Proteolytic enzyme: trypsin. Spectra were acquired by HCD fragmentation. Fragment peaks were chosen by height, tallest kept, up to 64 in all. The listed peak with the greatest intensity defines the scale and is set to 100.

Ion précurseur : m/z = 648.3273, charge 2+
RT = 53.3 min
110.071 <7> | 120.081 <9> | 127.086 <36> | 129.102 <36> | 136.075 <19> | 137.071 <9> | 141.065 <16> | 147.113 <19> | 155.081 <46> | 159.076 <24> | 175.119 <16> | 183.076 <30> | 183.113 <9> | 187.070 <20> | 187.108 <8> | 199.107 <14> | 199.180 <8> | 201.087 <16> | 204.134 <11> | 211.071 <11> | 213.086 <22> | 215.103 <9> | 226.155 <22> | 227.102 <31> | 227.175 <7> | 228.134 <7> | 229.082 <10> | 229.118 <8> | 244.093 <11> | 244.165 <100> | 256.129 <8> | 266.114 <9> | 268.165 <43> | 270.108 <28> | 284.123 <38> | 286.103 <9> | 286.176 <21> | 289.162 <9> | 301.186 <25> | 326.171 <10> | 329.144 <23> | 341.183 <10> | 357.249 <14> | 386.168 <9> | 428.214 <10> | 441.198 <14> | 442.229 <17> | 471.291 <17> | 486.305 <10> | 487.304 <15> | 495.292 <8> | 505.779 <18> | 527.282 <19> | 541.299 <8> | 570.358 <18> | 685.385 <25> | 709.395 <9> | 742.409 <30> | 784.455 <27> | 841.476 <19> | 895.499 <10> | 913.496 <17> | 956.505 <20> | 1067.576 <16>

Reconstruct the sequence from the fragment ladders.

At charge 2+, a precursor m/z of 648.3273 gives a neutral mass of 1294.640 Da.

Take water plus a proton (19.018) as the start and read the y series from the C-terminus:
y1 147.113: +128.095 = K
y2 244.165: +97.052 = P
y3 357.249: +113.084 = L/I
y4 471.291: +114.042 = N
y5 570.358: +99.067 = V
y6 685.385: +115.027 = D
y7 784.455: +99.070 = V
y8 913.496: +129.041 = E
y10 1067.576: +154.080 = possibly G + P (order not shown)
Between the last y ion and the whole peptide (MH+): 228.07 = perhaps N + N

From a start of one proton (1.007), the b ions read from the N-terminal end:
b2 229.082: +228.075 = possibly M + P, or N + N (order not shown)
b3 286.103: +57.021 = G

Across the two ladders, b 286.103 to the complement of y 913.496: 97.06 = P

Reading, N- to C-terminus: <228.075>GPEVDVNLPK (unresolved stretches are given as masses). Each L may be isoleucine.

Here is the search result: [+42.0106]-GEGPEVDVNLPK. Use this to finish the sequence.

[+42.0106]-GE weighs 228.075, for the gap of 228.075.
The peptide's calculated mass is 1294.640 Da.

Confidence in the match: 99%
Peak annotations: y1-H2O (129.10), y1 (147.11), a2 (201.09), b2-H2O (211.07), y2-H2O (226.16), b2 (229.08), y2 (244.17), internal EGP-H2O (266.11), internal EGP (284.12), b3 (286.10), internal PEV (326.17), internal DVN (329.14), y3 (357.25), internal VDVN (428.21), internal PEVD (441.20), internal DVNL (442.23), y4 (471.29), y9++ (505.78), y5 (570.36), y6 (685.39), y7 (784.46), y8 (913.50), y10 (1067.58)